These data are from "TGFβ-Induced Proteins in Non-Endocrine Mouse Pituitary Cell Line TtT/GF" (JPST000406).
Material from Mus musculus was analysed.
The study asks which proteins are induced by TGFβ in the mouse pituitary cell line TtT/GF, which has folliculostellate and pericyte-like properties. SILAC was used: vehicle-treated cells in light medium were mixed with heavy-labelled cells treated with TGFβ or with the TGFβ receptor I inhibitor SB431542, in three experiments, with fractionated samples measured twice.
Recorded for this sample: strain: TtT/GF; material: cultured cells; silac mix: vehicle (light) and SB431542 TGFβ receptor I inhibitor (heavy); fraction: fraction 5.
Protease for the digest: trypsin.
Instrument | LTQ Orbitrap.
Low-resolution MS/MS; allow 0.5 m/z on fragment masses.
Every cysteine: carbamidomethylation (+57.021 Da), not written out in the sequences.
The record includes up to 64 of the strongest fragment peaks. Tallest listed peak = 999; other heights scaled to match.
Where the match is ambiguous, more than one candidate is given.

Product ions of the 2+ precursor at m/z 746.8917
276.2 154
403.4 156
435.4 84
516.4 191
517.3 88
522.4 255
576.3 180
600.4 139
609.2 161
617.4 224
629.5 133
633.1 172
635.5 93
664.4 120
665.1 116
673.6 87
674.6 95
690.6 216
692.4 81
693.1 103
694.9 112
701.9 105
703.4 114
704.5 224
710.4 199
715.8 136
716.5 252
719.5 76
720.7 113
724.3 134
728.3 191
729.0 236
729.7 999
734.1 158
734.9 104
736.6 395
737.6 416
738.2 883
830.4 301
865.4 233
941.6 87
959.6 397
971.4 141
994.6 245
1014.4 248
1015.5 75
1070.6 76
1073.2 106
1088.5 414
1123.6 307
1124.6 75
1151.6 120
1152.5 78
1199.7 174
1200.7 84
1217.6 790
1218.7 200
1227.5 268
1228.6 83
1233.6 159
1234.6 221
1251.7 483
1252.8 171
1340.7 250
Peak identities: 403.4 (y3), 516.4 (y4), 629.5 (y5), 716.5 (y6), 830.4 (y7), 959.6 (y8), 1088.5 (y9), 1217.6 (y10), 673.6 (y11++), 276.2 (b2), 1227.5 (b10), 1340.7 (b11), 941.6 (y8-H2O), 1070.6 (y9-H2O), 738.2 (parent-H2O++), 517.3 (y4 13C), 1218.7 (y10 13C), 1228.6 (b10 13C)
Candidate: FQEEENSLLHLK[Label:13C(6)]
Probability correct: 99%
Modifications: a heavy SILAC label on K12; Formula: C60[13C]6H103N17O22; Mass error: +1.6 ppm; Matched intensity: 36%; Bonds covered: 11 of 11; Stretches of unproven order: none